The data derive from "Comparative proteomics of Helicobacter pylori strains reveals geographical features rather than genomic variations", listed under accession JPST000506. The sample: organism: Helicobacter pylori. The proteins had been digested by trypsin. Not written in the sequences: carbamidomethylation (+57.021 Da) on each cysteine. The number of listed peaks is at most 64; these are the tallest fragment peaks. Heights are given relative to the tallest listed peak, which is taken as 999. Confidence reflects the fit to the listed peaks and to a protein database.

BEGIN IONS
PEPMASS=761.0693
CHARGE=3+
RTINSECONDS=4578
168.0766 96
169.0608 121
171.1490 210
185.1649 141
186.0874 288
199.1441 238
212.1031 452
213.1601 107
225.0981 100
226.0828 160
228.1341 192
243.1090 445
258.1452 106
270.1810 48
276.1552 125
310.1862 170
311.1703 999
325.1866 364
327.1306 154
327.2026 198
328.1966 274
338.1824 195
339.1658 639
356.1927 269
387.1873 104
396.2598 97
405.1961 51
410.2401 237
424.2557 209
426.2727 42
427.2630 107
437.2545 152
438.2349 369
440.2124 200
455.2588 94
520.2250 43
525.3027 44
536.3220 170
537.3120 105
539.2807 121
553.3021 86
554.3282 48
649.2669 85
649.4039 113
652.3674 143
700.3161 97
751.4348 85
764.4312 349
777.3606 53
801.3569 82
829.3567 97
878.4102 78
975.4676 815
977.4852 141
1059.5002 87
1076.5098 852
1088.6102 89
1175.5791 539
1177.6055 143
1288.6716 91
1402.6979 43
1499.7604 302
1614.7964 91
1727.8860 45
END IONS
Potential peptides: {"QGGIVVIDPNLVTPTKEDEEK": "99%"}
PTMs: none
Monoisotopic mass: 2280.1849 Da
Mass error: +0.5 ppm
Intensity explained: 79%
Cleavages seen: 18 of 20
Neutral mass: 2280.186 Da
Order not shown by the fragments: Q1-G2, E20-K21
Fragment annotation: y2 276.1552 | y3 405.1961 | y4 520.2250 | y5 649.2669 | y6 777.3606 | y7 878.4102 | y8 975.4676 | y9 1076.5098 | y10 1175.5791 | y11 1288.6716 | y12 1402.6979 | y13 1499.7604 | y14 1614.7964 | b2 186.0874 | b3 243.1090 | b4 356.1927 | b5 455.2588 | b6 554.3282 | y2-18 258.1452 | y3-18 387.1873 | b2-18 168.0766 | b2-17 169.0608 | b3-18 225.0981 | b3-17 226.0828 | b4-18 338.1824 | b4-17 339.1658 | b5-18 437.2545 | b5-17 438.2349 | b6-18 536.3220 | b7-18 649.4039 | b8-18 764.4312 | b11-18 1088.6102 | a4 328.1966 | a5 427.2630 | int(VV-28) 171.1490 | int(IV-28) 185.1649 | int(VV) 199.1441 | int(PN) 212.1031 | int(IV) 213.1601 | int(NL) 228.1341 | int(GIV) 270.1810 | int(PNL) 325.1866 | int(DPN) 327.1306 | int(NLV) 327.2026 | int(PNLV) 424.2557 | int(IDPN) 440.2124 | int(PNLVT) 525.3027 | int(PTKEDE) 700.3161